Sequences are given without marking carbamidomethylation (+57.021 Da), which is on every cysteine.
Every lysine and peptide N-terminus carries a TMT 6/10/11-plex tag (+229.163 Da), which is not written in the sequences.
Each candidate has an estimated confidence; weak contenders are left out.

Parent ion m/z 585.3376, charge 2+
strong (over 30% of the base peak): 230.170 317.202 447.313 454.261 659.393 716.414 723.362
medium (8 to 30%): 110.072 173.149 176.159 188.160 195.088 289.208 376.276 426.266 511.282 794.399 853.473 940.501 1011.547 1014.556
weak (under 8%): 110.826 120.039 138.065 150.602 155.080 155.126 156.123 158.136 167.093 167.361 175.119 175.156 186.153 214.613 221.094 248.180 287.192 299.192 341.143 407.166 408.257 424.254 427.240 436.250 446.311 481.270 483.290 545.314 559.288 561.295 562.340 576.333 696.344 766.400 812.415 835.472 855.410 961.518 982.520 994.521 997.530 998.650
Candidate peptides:
1) SHGPDAK (99%)
Modifications: only the fixed ones
Precursor mass error: +0.0 ppm
Share of listed intensity explained: 77%
Cleavages seen: 6 of 6
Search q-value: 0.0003
Species: Homo sapiens
Order not fixed by the main ion series: none
Annotated peaks:
y1	376.276
y2	447.313
y3	562.340
y4	659.393
y5	716.414
y6	853.473
y6^2+	427.240
b1	317.202
b2	454.261
b3	511.282
b5	723.362
b6	794.399
y3-NH3	545.314
b2-H2O	436.250
a1	289.208
a2	426.266
a3	483.290
a6	766.400
prec-H2O^2+	576.333
int(GP)	155.080
int(HG-CO)	167.093
int(HG)	195.088
int(GPDA)	341.143
int(HGPD)	407.166
imm(H)	110.072
whole tag	230.170

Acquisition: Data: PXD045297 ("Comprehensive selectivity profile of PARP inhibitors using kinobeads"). Sampled organism(s): Homo sapiens. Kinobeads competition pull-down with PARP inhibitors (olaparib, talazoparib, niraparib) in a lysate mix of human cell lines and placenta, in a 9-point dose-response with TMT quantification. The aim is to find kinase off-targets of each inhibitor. Sample details: material: lysate mix of HEK293, K-562, HepG2 cells and placenta; method: kinobeads pull-down, TMT labelled. enzyme=trypsin.